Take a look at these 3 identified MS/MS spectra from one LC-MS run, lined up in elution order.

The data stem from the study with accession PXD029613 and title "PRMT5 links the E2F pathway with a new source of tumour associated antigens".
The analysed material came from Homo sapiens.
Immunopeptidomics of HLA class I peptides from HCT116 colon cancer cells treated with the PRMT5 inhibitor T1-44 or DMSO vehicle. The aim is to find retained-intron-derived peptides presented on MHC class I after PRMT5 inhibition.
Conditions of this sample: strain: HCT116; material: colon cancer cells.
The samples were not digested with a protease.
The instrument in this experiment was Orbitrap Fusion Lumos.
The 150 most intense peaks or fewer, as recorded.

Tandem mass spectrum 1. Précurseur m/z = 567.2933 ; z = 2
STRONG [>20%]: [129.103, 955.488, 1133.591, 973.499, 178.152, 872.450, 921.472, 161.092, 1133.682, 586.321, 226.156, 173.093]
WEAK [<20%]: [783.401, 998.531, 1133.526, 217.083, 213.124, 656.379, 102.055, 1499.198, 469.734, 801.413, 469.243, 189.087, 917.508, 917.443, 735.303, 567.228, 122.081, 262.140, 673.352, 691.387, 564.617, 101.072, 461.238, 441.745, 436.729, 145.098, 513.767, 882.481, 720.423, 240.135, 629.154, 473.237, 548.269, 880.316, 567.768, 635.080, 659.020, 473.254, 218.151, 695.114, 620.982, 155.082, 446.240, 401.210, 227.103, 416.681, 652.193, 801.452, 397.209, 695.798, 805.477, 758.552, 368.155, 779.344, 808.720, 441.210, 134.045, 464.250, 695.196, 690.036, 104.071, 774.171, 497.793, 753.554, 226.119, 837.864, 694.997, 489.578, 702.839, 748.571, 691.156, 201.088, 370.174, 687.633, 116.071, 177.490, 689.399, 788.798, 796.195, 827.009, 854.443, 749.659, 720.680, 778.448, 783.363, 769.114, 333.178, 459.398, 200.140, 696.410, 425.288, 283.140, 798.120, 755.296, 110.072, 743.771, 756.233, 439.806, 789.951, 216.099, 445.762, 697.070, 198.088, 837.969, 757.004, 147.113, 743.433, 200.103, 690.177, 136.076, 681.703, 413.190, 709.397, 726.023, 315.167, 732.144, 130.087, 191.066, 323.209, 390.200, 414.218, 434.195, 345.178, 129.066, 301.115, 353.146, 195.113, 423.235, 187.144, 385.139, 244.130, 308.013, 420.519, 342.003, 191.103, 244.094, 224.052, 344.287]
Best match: SEKQLSQATAA, secure
Fragment annotation: imm(Q) = 101.072, imm(E) = 102.055, y2 = 161.092, a2 = 189.087, b2 = 217.083, y3-H2O = 244.130, y3 = 262.140, y4-H2O = 315.167, y4 = 333.178, b3 = 345.178, b7 2+ = 401.210, b8 2+ = 436.729, y5 = 461.238, b4 = 473.237, b10-H2O 2+ = 513.767, y6 = 548.269, b5 = 586.321, b6 = 673.352, b7-H2O = 783.401, b7 = 801.413, b8-H2O = 854.443, b8 = 872.450, y9 = 917.508, b9-H2O = 955.488, b9 = 973.499, parent = 1133.591

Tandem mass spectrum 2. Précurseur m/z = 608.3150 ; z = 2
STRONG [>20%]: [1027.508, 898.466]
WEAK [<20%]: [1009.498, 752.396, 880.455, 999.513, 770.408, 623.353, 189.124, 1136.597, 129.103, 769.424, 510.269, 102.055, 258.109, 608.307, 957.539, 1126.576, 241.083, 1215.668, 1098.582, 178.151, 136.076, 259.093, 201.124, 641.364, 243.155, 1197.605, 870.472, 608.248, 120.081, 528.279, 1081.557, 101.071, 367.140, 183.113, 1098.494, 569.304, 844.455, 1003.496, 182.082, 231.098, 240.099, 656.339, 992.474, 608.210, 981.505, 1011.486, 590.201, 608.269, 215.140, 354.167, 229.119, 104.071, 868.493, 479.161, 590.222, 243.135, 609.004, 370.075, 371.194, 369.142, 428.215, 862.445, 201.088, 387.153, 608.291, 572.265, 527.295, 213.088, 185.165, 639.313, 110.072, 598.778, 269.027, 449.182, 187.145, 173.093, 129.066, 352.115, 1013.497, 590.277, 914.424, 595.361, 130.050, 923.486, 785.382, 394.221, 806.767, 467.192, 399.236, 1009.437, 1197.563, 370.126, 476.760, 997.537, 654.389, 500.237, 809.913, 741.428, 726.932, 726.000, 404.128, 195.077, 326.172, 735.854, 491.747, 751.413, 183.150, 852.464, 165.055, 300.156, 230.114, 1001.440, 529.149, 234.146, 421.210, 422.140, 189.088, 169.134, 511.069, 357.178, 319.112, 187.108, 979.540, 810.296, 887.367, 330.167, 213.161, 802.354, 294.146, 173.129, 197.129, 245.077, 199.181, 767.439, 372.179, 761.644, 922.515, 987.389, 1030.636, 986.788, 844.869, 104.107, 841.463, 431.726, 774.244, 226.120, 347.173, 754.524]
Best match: EELRLEQEVA, secure
Fragment annotation: imm(Q) = 101.071, a1 = 102.055, y2 = 189.124, int. EV-CO = 201.124, int. EL-CO = 215.140, int. EV = 229.119, int. EQ-CO = 230.114, a2 = 231.098, int. EQ-H2O = 240.099, b2-H2O = 241.083, int. EL = 243.135, int. EQ = 258.109, b2 = 259.093, y3-H2O = 300.156, b3-H2O = 354.167, int. QEV = 357.178, int. EQE-H2O = 369.142, int. LEQ = 371.194, b3 = 372.179, int. EQE = 387.153, int. ELR = 399.236, y4-H2O = 428.215, int. LEQE = 500.237, b4-H2O = 510.269, int. RLEQ = 527.295, b4 = 528.279, b5-H2O = 623.353, b5 = 641.364, b6-H2O = 752.396, b6 = 770.408, y7 = 844.455, a7 = 870.472, b7-H2O = 880.455, b7 = 898.466, y8 = 957.539, a8 = 999.513, b8-H2O = 1009.498, b8 = 1027.508, a9 = 1098.582, b9 = 1126.576

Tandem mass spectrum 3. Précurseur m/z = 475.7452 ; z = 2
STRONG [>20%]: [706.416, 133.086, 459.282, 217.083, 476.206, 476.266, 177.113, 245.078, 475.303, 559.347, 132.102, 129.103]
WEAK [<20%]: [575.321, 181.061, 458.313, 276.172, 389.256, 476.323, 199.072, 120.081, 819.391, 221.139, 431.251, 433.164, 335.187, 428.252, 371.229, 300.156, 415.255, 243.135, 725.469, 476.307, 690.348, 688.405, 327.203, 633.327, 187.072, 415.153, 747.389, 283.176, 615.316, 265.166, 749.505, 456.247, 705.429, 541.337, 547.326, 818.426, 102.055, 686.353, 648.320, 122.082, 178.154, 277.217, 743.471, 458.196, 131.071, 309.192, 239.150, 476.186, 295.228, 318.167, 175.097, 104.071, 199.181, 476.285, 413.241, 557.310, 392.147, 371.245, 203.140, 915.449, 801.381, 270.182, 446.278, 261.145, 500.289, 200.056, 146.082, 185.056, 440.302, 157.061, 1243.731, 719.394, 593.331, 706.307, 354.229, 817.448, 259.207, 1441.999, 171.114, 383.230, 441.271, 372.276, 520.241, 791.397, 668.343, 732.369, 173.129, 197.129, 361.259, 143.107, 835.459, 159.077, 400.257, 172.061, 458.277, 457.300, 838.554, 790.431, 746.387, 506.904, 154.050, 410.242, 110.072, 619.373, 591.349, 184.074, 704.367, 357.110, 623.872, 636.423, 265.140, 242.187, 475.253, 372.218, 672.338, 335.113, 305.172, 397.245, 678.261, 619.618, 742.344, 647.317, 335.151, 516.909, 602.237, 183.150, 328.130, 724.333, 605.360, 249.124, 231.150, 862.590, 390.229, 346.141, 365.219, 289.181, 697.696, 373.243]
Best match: DEFKIGEL, secure
Fragment annotation: imm(E) = 102.055, imm(F) = 120.081, y1 = 132.102, a2 = 217.083, y2-H2O = 243.135, b2 = 245.078, y2 = 261.145, y3-H2O = 300.156, y3 = 318.167, int. FKI = 389.256, b3 = 392.147, y4-H2O = 413.241, int. KIGE = 428.252, y4 = 431.251, int. FKIG = 446.278, b4 = 520.241, y5-H2O = 541.337, y5 = 559.347, b5-H2O = 615.316, b5 = 633.327, b6-H2O = 672.338, y6-H2O = 688.405, b6 = 690.348, y6 = 706.416, a7 = 791.397, b7-H2O = 801.381, y7-H2O = 817.448, y7-NH3 = 818.426, b7 = 819.391, y7 = 835.459